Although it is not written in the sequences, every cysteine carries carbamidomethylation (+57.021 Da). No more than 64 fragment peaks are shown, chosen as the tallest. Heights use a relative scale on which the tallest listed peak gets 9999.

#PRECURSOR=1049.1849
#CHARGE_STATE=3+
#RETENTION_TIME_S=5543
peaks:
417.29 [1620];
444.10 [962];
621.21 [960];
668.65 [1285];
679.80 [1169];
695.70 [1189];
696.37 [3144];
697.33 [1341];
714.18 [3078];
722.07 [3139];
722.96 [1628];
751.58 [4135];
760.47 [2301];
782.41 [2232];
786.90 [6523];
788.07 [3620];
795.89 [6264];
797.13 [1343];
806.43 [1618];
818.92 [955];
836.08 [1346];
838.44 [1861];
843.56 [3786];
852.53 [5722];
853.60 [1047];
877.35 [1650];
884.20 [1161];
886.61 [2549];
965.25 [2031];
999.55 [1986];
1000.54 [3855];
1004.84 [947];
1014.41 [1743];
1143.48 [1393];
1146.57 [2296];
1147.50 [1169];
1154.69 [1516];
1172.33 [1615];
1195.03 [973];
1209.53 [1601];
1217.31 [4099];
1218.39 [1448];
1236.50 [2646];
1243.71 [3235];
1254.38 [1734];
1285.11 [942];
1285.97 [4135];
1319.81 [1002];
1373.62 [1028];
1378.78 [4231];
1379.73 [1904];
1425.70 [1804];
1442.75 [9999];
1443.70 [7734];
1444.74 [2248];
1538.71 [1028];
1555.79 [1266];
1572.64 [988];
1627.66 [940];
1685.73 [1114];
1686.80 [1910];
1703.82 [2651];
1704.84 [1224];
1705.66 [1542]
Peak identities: 417.29 is y(4), 886.61 is y(9), 999.55 is y(10) +L, 1146.57 is y(11) +M(ox), 1442.75 is y(14) +PQA, 722.07 is y(14)++, 1555.79 is y(15) +L, 1285.11 is y(24)++, 714.18 is b(6), 1254.38 is b(11), 696.37 is b(12)++ +H, 760.47 is b(13)++ +Q, 795.89 is b(14)++ +A, 1703.82 is b(15) +L, 852.53 is b(15)++, 965.25 is b(17)++ +PQ, 1000.54 is b(18)++ +A, 1195.03 is b(22)++, 1425.70 is y(14)-NH3, 1236.50 is b(11)-H2O, 1373.62 is b(12)-H2O, 1572.64 is b(14)-H2O, 786.90 is b(14)-H2O++, 1685.73 is b(15)-H2O, 843.56 is b(15)-H2O++, 1147.50 is y(11) M+1, 1443.70 is y(14) M+1, 1704.84 is b(15) M+1
Match: ENGFEHPSEVQHQALPQAM(ox)LGADILAQAK
Posterior probability: 0.90
Modified residues: oxidation on M19 | Elemental formula: C136H213N39O45S | Precursor mass error: +1.0 ppm | Backbone bonds with an ion: 13 of 28 | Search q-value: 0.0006 | From protein: RNA helicase (TCDM_04204, V5B1V6) | Residues: 54-82 | Organism: Trypanosoma cruzi | Precursor neutral mass: 3144.533 Da | Order not shown by the fragments: E1-E5, P7-Q11, P16-Q17, G21-A22, D23-L25, A26-K29

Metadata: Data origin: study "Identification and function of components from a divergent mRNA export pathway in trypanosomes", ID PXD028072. The sample is from Trypanosoma cruzi Dm28c. Digestion enzyme: trypsin. These spectra were measured on LTQ Orbitrap XL ETD. Fragment m/z values are accurate only to about 0.5.